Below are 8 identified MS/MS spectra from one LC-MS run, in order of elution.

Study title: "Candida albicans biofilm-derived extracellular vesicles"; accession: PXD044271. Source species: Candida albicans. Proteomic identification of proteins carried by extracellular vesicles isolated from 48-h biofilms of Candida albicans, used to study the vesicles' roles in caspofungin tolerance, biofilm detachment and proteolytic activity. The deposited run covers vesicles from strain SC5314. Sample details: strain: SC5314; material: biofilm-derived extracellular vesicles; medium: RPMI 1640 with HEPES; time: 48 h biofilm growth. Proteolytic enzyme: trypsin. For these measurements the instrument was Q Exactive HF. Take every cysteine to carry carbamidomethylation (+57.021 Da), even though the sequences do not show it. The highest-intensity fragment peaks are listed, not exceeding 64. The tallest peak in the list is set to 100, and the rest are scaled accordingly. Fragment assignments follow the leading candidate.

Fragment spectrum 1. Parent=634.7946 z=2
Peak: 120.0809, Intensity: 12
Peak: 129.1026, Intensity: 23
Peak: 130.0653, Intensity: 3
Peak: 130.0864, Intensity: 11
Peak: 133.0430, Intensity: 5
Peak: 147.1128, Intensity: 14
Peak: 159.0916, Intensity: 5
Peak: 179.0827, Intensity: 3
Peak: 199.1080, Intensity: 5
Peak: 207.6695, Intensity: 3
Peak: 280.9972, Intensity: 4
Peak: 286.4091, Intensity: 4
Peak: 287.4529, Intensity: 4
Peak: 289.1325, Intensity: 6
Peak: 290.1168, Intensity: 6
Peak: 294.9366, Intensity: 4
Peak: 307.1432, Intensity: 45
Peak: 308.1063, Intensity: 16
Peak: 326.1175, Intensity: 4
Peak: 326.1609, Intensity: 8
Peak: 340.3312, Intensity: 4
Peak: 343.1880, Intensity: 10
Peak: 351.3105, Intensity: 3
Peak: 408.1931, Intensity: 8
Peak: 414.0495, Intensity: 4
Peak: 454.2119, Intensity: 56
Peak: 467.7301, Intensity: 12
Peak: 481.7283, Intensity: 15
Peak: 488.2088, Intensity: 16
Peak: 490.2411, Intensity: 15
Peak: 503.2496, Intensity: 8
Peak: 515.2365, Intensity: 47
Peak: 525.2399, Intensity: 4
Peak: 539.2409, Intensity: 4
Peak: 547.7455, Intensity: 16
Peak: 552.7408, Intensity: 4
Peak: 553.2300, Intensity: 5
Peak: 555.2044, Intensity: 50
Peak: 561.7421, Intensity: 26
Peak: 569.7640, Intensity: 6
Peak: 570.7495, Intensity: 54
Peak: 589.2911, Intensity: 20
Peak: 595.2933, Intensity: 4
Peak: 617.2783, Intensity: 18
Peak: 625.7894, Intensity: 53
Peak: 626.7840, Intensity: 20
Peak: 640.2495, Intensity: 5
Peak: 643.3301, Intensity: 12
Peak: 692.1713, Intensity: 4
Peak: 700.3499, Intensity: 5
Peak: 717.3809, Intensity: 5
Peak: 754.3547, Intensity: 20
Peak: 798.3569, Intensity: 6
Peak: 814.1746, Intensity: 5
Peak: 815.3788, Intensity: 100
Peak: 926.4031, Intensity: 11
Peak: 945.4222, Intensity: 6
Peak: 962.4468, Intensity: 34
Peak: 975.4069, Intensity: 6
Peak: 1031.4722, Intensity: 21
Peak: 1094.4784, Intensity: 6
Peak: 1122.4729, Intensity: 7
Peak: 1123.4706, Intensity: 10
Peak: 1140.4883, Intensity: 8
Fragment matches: 147.1128 (y1); 307.1432 (y2); 454.2119 (y3); 754.3547 (y6); 926.4031 (y8); 343.1880 (b2); 515.2365 (b4); 643.3301 (b5); 700.3499 (b6); 815.3788 (b7); 408.1931 (b7^2+); 962.4468 (b8); 481.7283 (b8^2+); 1122.4729 (b9); 561.7421 (b9^2+); 129.1026 (y1-H2O); 130.0864 (y1-NH3); 289.1325 (y2-H2O); 290.1168 (y2-NH3); 326.1609 (b2-NH3); 798.3569 (b7-NH3); 945.4222 (b8-NH3); 552.7408 (b9-H2O^2+); 553.2300 (b9-NH3^2+); 1094.4784 (a9); 625.7894 (precursor-H2O^2+); 308.1063 (internal FC); 120.0809 (immonium F); 133.0430 (immonium C(cam)); 159.0916 (immonium W)
Best match: WRGDKGDFCK - very high, 99%

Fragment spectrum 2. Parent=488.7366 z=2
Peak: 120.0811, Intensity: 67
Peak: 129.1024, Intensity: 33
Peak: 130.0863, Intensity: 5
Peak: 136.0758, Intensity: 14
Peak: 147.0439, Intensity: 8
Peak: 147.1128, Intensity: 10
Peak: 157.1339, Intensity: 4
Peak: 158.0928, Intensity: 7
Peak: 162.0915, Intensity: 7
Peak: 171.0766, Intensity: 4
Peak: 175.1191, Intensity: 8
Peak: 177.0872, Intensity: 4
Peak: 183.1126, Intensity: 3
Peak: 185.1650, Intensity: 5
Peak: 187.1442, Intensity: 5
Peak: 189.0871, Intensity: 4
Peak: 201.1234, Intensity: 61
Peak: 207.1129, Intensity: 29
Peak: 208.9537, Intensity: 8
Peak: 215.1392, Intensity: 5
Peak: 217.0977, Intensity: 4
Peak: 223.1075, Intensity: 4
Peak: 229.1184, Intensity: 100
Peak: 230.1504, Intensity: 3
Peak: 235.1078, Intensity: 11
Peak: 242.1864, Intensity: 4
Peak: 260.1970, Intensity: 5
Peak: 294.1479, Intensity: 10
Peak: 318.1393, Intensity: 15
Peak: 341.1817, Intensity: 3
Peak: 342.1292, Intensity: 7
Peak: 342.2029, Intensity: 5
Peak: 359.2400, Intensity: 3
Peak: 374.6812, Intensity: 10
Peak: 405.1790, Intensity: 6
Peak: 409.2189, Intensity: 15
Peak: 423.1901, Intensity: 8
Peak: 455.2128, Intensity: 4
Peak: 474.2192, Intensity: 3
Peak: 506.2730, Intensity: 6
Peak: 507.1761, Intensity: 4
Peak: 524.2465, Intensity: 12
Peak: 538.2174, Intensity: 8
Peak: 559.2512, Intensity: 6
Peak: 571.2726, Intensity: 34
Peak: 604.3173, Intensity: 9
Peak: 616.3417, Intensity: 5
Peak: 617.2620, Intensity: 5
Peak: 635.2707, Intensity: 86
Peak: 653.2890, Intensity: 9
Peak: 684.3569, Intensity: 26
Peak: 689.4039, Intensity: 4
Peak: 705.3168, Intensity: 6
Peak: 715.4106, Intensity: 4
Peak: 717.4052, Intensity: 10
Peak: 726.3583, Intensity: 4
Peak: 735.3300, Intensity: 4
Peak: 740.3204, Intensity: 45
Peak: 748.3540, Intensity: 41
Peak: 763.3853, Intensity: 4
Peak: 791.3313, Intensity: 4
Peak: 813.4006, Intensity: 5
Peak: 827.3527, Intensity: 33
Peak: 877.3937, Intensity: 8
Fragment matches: 147.1128 (y1); 294.1479 (y2); 423.1901 (y3); 538.2174 (y4); 635.2707 (y5); 318.1393 (y5^2+); 748.3540 (y6); 374.6812 (y6^2+); 877.3937 (y7); 229.1184 (b2); 342.2029 (b3); 129.1024 (y1-H2O); 130.0863 (y1-NH3); 230.1504 (y2-CH4SO); 405.1790 (y3-H2O); 474.2192 (y4-CH4SO); 571.2726 (y5-CH4SO); 617.2620 (y5-H2O); 684.3569 (y6-CH4SO); 813.4006 (y7-CH4SO); 201.1234 (a2); 342.1292 (internal PDE); 455.2128 (internal ELPD)
Best match: VELPDEM(ox)K - very high, 99%

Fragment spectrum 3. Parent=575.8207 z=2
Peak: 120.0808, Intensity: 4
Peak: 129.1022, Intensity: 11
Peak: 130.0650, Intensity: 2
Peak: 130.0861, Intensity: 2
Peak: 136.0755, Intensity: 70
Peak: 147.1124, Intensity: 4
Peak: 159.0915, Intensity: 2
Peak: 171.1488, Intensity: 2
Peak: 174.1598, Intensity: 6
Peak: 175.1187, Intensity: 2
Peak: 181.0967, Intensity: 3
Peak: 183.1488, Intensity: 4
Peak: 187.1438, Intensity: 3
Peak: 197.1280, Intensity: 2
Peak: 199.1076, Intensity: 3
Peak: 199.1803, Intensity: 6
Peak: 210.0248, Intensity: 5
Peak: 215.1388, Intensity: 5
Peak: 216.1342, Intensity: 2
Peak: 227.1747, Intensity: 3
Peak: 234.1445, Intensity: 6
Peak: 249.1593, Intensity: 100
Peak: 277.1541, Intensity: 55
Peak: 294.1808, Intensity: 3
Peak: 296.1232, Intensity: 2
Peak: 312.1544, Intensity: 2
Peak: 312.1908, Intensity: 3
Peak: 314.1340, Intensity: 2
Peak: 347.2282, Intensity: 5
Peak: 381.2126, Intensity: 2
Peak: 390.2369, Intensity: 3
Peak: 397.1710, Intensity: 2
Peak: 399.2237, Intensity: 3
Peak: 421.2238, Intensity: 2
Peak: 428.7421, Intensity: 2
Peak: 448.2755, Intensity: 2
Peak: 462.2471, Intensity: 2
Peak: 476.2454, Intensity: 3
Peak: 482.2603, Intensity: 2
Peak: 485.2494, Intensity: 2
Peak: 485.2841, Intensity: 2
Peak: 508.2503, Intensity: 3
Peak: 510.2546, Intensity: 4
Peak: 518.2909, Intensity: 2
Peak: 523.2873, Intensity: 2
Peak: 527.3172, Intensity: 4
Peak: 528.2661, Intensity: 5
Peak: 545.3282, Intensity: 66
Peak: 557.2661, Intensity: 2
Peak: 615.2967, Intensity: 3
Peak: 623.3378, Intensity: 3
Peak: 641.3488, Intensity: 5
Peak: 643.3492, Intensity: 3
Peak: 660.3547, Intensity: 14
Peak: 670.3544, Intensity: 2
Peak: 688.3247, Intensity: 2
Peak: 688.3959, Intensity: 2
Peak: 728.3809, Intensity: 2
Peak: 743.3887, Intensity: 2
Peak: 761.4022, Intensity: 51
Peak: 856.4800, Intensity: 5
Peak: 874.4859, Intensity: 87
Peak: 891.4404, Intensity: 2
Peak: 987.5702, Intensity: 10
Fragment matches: 147.1124 (y1); 234.1445 (y2); 347.2282 (y3); 448.2755 (y4); 545.3282 (y5); 660.3547 (y6); 761.4022 (y7); 874.4859 (y8); 987.5702 (y9); 277.1541 (b2); 390.2369 (b3); 129.1022 (y1-H2O); 130.0861 (y1-NH3); 216.1342 (y2-H2O); 527.3172 (y5-H2O); 743.3887 (y7-H2O); 856.4800 (y8-H2O); 428.7421 (y8-H2O^2+); 485.2841 (y9-H2O^2+); 249.1593 (a2); 181.0967 (internal PT-H2O); 187.1438 (internal IT-CO); 197.1280 (internal IT-H2O); 199.1076 (internal PT); 199.1803 (internal LI-CO); 215.1388 (internal IT); 227.1747 (internal LI); 294.1808 (internal PTL-H2O); 296.1232 (internal TDP-H2O); 312.1908 (internal PTL); 314.1340 (internal TDP); 399.2237 (internal PTLS); 136.0755 (immonium Y)
Best match: YLITDPTLSK - very high, 99%

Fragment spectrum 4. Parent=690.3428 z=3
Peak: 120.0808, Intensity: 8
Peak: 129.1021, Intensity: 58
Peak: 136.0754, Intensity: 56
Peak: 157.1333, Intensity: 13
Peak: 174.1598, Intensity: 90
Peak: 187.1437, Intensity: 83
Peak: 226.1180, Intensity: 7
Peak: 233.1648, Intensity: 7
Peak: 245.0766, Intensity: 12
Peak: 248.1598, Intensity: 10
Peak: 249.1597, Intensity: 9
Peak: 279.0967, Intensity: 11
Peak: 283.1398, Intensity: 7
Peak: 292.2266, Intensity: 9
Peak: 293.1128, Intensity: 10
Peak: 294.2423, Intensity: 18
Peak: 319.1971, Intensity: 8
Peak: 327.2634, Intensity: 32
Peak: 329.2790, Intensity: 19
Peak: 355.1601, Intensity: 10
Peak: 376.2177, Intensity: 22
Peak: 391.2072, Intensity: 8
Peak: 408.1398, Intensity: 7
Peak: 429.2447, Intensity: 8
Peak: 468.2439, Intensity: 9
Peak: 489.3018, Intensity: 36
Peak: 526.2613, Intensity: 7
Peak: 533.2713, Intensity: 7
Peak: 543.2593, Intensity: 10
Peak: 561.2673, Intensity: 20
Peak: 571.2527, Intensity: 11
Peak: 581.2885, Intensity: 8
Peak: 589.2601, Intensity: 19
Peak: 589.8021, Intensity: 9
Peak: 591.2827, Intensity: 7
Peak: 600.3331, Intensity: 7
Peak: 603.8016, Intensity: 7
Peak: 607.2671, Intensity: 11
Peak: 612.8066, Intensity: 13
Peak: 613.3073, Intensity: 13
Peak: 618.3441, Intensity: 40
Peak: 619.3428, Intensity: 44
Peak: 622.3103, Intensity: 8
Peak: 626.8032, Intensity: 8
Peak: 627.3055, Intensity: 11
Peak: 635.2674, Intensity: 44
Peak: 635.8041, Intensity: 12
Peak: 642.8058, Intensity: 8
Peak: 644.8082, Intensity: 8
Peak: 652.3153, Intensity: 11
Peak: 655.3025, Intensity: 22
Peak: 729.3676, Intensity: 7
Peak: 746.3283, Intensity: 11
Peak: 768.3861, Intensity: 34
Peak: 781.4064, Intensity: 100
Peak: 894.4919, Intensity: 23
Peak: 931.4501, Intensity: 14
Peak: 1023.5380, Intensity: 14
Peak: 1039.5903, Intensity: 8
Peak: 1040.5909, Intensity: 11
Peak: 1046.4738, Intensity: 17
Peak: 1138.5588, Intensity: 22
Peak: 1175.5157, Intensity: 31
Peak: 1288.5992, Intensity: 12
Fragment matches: 248.1598 (y2); 319.1971 (y3); 376.2177 (y4); 489.3018 (y5); 618.3441 (y6); 781.4064 (y7); 391.2072 (y7^2+); 894.4919 (y8); 1023.5380 (y9); 1138.5588 (y10); 526.2613 (b5); 655.3025 (b6); 768.3861 (b7); 931.4501 (b8); 1046.4738 (b9); 1175.5157 (b10); 1288.5992 (b11); 644.8082 (b11^2+); 129.1021 (y1-H2O); 600.3331 (y6-H2O); 561.2673 (y10-NH3^2+); 642.8058 (y11-NH3^2+); 283.1398 (b3-H2O); 635.8041 (b11-H2O^2+); 627.3055 (a6); 226.1180 (internal PQ); 245.0766 (internal DE); 279.0967 (internal YD); 293.1128 (internal YE); 355.1601 (internal PQE); 408.1398 (internal YDE); 468.2439 (internal PQEL); 746.3283 (internal PQELYD); 136.0754 (immonium Y)
Best match: DGKPQELYDELYELGATK - very high, 99%

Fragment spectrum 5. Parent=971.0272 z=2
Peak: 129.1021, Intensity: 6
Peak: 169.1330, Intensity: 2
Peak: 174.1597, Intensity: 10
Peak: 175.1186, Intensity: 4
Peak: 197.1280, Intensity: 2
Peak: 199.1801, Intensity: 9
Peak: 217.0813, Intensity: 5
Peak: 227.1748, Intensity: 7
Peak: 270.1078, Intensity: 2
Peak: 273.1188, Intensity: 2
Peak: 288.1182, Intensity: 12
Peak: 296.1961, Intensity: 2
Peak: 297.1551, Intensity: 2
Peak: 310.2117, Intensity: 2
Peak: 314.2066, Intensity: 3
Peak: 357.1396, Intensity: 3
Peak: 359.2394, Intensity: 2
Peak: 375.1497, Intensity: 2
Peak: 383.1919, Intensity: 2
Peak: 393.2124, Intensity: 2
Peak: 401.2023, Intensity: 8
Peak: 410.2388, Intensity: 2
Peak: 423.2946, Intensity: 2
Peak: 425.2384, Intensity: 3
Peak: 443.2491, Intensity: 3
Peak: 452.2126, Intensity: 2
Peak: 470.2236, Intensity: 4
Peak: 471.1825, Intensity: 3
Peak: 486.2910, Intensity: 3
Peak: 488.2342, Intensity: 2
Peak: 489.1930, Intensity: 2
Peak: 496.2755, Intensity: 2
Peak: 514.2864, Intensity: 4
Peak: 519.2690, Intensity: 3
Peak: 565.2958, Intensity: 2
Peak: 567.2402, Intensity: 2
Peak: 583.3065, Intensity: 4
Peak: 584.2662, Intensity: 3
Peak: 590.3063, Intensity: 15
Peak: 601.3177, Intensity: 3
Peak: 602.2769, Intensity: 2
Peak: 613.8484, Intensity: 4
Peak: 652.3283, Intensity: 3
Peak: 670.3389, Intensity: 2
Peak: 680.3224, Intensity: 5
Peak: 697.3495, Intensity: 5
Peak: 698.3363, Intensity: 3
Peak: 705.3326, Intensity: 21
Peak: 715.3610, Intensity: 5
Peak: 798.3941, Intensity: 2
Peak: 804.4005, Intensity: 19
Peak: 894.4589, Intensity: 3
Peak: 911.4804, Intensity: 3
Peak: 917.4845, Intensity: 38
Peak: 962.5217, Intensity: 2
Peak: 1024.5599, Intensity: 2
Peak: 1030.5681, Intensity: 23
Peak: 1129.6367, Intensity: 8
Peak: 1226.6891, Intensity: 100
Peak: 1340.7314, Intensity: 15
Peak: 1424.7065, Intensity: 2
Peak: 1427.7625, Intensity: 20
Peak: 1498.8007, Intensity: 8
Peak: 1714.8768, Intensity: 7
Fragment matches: 175.1186 (y1); 359.2394 (y3); 519.2690 (y4); 590.3063 (y5); 705.3326 (y6); 804.4005 (y7); 917.4845 (y8); 1030.5681 (y9); 1129.6367 (y10); 1226.6891 (y11); 613.8484 (y11^2+); 1340.7314 (y12); 1427.7625 (y13); 1498.8007 (y14); 1714.8768 (y16); 227.1748 (b2); 314.2066 (b3); 443.2491 (b4); 514.2864 (b5); 601.3177 (b6); 715.3610 (b7); 911.4804 (b9); 1024.5599 (b10); 296.1961 (b3-H2O); 425.2384 (b4-H2O); 496.2755 (b5-H2O); 583.3065 (b6-H2O); 697.3495 (b7-H2O); 698.3363 (b7-NH3); 894.4589 (b9-NH3); 199.1801 (a2); 486.2910 (a5); 169.1330 (internal PV-CO); 197.1280 (internal PV); 217.0813 (internal SE); 270.1078 (internal SEA-H2O); 273.1188 (internal ASN); 288.1182 (internal SEA); 310.2117 (internal PVI); 375.1497 (internal SEAS); 401.2023 (internal ISEA); 423.2946 (internal PVIL)
Best match: LISEASNPVILVDACAIR - very high, 99%

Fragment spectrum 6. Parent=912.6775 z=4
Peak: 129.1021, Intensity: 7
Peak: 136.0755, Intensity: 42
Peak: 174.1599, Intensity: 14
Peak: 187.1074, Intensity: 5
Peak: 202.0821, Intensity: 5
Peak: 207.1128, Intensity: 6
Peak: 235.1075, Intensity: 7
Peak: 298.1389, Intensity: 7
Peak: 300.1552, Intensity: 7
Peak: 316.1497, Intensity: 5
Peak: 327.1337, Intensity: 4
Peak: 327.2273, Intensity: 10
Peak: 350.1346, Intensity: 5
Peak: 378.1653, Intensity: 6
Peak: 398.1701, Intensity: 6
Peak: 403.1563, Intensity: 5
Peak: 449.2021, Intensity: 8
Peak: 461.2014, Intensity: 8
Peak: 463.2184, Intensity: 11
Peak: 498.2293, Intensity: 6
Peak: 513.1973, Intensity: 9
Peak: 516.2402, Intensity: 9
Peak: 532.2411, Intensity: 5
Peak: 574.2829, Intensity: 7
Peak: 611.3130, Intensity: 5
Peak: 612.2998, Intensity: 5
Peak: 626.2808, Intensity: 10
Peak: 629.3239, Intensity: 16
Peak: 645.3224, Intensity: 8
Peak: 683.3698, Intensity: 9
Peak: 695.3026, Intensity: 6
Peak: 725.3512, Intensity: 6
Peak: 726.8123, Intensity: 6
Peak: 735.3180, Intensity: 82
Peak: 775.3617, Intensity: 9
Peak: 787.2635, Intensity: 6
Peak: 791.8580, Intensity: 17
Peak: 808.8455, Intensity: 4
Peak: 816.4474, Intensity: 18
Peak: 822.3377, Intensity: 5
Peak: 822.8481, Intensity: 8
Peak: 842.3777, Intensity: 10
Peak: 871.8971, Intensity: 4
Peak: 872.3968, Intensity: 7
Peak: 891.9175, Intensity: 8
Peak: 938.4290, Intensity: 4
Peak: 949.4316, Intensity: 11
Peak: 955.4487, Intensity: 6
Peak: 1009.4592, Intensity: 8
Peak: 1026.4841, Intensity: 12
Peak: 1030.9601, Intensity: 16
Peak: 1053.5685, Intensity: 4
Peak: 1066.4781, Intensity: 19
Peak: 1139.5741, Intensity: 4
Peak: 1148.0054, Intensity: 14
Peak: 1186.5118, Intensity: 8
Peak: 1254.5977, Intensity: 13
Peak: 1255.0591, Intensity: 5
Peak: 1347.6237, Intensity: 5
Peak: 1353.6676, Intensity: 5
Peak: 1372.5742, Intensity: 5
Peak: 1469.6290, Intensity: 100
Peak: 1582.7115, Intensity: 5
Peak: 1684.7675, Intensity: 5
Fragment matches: 683.3698 (y6); 1186.5118 (y11); 1372.5742 (y13); 1469.6290 (y14); 735.3180 (y14^2+); 1582.7115 (y15); 791.8580 (y15^2+); 842.3777 (y16^2+); 891.9175 (y17^2+); 949.4316 (y18^2+); 1030.9601 (y19^2+); 1066.4781 (y20^2+); 1148.0054 (y21^2+); 1255.0591 (y23^2+); 202.0821 (b2); 403.1563 (b4); 516.2402 (b5); 629.3239 (b6); 955.4487 (b8); 1026.4841 (b9); 1139.5741 (b10); 1254.5977 (b11); 1353.6676 (b12); 129.1021 (y1-H2O); 498.2293 (b5-H2O); 611.3130 (b6-H2O); 612.2998 (b6-NH3); 775.3617 (b7-NH3); 938.4290 (b8-NH3); 1009.4592 (b9-NH3); 207.1128 (internal YA-CO); 235.1075 (internal YA); 298.1389 (internal DVT-H2O); 300.1552 (internal ALD); 316.1497 (internal DVT); 327.1337 (internal YY); 350.1346 (internal AYD); 378.1653 (internal DVY); 398.1701 (internal YYA); 449.2021 (internal DVYA); 463.2184 (internal YALD); 513.1973 (internal YAYD); 136.0755 (immonium Y)
Best match: NSNSLIYYALDVYAYDVTIPGEGCNGDGTSYKK - very high, 99%

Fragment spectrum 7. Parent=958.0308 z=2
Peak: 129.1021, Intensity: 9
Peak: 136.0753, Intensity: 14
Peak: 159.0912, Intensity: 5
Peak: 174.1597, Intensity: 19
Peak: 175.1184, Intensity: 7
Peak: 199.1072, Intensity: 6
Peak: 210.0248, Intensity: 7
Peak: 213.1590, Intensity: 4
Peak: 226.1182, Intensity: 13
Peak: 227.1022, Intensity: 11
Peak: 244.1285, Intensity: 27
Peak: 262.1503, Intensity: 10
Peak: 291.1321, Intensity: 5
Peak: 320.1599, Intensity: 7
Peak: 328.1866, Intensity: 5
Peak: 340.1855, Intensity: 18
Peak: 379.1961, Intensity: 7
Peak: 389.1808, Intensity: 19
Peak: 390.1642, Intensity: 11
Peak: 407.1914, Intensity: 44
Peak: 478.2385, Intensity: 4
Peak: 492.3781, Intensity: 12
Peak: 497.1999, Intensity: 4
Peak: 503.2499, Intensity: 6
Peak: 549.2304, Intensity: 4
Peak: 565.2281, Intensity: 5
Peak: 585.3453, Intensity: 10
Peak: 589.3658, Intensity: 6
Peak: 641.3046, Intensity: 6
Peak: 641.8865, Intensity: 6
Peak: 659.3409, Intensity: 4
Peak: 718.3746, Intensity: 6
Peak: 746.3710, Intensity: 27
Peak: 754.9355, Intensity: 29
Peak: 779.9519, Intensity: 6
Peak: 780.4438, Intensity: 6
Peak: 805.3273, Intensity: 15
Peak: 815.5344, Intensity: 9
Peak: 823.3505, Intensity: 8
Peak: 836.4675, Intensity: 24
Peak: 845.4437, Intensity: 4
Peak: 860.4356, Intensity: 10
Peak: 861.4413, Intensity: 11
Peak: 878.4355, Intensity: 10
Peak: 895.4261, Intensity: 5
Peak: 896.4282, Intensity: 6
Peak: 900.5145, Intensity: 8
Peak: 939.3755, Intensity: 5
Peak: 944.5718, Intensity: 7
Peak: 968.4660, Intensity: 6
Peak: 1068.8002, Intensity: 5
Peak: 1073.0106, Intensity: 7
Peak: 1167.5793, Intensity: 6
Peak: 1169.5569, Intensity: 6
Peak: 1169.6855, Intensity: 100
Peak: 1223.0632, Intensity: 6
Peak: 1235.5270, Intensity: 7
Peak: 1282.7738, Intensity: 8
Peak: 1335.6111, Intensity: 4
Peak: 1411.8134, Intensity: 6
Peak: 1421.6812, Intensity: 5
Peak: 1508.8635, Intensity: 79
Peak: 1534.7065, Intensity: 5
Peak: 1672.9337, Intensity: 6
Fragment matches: 175.1184 (y1); 589.3658 (y5); 815.5344 (y7); 944.5718 (y8); 1169.6855 (y10); 585.3453 (y10^2+); 1282.7738 (y11); 641.8865 (y11^2+); 1411.8134 (y12); 1508.8635 (y13); 754.9355 (y13^2+); 836.4675 (y14^2+); 900.5145 (y15^2+); 244.1285 (b2); 407.1914 (b3); 746.3710 (b6); 226.1182 (b2-H2O); 227.1022 (b2-NH3); 389.1808 (b3-H2O); 390.1642 (b3-NH3); 379.1961 (a3); 718.3746 (a6); 340.1855 (internal PEL); 503.2499 (internal YPEL); 136.0753 (immonium Y)
Best match: DKYPELPQELLSTLLR - very high, 99%

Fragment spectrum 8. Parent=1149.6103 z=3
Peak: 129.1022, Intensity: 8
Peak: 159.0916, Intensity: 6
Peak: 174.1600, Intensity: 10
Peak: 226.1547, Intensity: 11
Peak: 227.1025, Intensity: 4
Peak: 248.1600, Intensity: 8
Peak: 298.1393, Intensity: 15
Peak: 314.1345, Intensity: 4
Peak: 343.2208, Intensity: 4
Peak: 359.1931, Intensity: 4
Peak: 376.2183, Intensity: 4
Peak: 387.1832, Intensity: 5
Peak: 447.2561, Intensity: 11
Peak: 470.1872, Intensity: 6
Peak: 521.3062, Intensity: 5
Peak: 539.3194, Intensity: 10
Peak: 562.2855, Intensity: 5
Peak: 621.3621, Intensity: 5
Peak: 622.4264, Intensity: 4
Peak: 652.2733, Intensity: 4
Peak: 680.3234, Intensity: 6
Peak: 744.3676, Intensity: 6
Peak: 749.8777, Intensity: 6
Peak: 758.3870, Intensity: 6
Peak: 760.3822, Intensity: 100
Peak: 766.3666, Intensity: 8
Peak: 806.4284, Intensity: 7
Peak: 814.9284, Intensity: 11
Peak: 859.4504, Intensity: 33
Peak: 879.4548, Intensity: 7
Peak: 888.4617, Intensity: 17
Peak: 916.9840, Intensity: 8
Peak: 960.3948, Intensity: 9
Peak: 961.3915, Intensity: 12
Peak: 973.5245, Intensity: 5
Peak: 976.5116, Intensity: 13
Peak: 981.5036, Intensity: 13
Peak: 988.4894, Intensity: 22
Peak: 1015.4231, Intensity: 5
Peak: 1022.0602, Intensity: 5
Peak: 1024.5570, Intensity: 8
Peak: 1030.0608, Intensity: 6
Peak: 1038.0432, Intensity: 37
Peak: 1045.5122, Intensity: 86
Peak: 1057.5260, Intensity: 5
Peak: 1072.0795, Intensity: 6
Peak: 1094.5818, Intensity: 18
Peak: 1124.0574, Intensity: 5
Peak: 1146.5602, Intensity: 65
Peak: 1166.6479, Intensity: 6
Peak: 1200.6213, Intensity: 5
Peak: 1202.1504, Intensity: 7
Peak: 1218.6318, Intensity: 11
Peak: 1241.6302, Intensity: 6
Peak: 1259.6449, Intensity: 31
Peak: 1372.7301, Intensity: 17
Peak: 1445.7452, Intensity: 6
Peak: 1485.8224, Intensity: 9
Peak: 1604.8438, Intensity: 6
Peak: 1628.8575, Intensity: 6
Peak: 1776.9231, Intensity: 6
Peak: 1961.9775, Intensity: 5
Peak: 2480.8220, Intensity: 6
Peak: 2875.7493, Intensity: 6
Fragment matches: 248.1600 (y2); 376.2183 (y3); 447.2561 (y4); 562.2855 (y5); 760.3822 (y7); 859.4504 (y8); 988.4894 (y9); 1045.5122 (y10); 1146.5602 (y11); 1259.6449 (y12); 1372.7301 (y13); 1485.8224 (y14); 539.3194 (b5); 879.4548 (b9); 1218.6318 (b12); 758.3870 (b15^2+); 1628.8575 (b16); 814.9284 (b16^2+); 888.4617 (b17^2+); 981.5036 (b18^2+); 1038.0432 (b19^2+); 1094.5818 (b20^2+); 129.1022 (y1-H2O); 359.1931 (y3-NH3); 1241.6302 (y12-H2O); 1445.7452 (y27-H2O^2+); 521.3062 (b5-H2O); 1200.6213 (b12-H2O); 749.8777 (b15-NH3^2+); 226.1547 (internal PK); 227.1025 (internal EP); 298.1393 (internal PEA); 314.1345 (internal PTD); 470.1872 (internal PGGEE); 621.3621 (internal PLPEAL); 744.3676 (internal PEALFW); 159.0916 (immonium W)
Best match: ELPKAPGGEEPLPEALFWLLLTGEVPTDAQTK - very high, 99%